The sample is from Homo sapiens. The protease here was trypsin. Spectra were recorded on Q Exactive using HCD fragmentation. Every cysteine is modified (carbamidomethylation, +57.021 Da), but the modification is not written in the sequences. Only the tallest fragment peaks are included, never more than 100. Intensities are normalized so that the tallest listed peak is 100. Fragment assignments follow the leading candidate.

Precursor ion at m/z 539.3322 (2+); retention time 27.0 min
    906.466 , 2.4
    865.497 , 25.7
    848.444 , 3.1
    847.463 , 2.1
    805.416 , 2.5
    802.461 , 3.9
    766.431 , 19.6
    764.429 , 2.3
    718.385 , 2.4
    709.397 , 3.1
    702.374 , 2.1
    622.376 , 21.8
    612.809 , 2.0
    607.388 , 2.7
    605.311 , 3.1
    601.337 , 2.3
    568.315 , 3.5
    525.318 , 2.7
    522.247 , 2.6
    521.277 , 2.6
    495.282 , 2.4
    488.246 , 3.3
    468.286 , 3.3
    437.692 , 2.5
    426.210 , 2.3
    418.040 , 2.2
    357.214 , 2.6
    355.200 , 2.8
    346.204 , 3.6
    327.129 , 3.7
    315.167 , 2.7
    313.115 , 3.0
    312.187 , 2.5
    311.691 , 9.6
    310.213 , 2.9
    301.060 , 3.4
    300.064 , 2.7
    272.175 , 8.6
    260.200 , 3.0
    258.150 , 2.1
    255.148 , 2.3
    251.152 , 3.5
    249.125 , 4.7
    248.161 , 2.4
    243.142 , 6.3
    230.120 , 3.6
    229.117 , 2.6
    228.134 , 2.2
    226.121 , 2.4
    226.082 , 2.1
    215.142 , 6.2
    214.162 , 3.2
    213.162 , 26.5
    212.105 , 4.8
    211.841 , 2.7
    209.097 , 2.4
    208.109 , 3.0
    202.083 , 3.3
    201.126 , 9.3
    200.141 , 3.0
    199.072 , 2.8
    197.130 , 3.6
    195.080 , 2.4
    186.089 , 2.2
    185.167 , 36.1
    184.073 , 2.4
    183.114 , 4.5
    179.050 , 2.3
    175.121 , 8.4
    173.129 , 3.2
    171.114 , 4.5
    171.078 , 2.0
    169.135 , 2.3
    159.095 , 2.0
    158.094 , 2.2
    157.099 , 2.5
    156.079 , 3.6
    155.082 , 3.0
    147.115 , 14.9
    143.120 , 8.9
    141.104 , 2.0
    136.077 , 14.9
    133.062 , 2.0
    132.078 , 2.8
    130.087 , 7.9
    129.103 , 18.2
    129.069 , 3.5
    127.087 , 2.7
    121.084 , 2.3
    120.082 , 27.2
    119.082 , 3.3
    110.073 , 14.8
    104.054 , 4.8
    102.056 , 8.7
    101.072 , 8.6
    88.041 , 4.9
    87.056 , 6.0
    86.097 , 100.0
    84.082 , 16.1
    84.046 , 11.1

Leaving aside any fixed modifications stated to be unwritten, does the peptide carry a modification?
Nope.

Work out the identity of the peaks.
y1 +R 175.12
y2 +P 272.18
y5 +GPV 525.32
y6 +P 622.38
y6(2+) 311.69
y7 +S 709.40
y7(2+) 355.20
y8 +G 766.43
y9 +V 865.50
b2 +LV 213.16
y1-17 158.09
y2-17 255.15
y7-18(2+) 346.20
a2 185.17
PG-28 internal 127.09
VG-28 internal 129.10
PG internal 155.08
VG internal 157.10
PV-28 internal 169.14
PV internal 197.13
imm L/I 86.10

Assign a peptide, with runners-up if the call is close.
1. LVVGSPGPVPR (99%)

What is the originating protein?
Neural cell adhesion molecule L1 (L1CAM, P32004), residues 607 to 617.

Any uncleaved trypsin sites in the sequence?
Missed cleavages: none.

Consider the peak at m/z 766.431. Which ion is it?
That's y8 at m/z 766.431, in other words the last 8 residues (GSPGPVPR), charge 1+.

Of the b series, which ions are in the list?
b2.